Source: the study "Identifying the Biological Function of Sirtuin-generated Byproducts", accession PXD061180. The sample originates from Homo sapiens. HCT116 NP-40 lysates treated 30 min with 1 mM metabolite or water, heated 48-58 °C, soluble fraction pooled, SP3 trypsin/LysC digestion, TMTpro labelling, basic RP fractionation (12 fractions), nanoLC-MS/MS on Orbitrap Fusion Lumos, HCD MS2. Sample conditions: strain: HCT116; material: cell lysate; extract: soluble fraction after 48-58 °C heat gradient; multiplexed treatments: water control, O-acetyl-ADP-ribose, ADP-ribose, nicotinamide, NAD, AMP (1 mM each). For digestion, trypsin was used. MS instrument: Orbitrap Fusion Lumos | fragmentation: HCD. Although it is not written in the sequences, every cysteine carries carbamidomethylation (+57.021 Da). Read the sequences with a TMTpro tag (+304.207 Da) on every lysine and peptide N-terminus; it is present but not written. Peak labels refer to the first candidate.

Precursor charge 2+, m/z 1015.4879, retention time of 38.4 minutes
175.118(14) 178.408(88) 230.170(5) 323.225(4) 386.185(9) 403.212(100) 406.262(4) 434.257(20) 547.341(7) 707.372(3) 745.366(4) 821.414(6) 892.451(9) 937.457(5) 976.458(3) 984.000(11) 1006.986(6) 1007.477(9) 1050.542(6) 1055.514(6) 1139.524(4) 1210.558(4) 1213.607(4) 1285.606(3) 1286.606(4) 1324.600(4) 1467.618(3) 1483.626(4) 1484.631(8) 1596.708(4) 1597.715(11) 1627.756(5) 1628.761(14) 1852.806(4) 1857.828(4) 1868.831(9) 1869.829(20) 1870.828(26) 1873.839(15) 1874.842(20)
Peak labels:
y1: 175.12
y3: 403.21
y6: 745.37
y12: 1483.63
y13: 1596.71
b1: 434.26
b2: 547.34
b3: 707.37
b4: 821.41
b5: 892.45
b6: 1055.51
b8: 1285.61
b11: 1627.76
y3-NH3: 386.19
a1: 406.26
b8 13C: 1286.61
Top hit: EICNAYTELNDPMR (99%)
Chemical formula: C79[13C]7H137N21[15N]2O29S2; Precursor error: +2.1 ppm; Matched intensity: 41%; Bond coverage: 9 of 13; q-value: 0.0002; Protein match: Lysine--tRNA ligase (KARS1, Q15046); Organism: Homo sapiens; Neutral mass: 2028.961 Da; Order taken from the database: T7-E8, L9-D11, P12-M13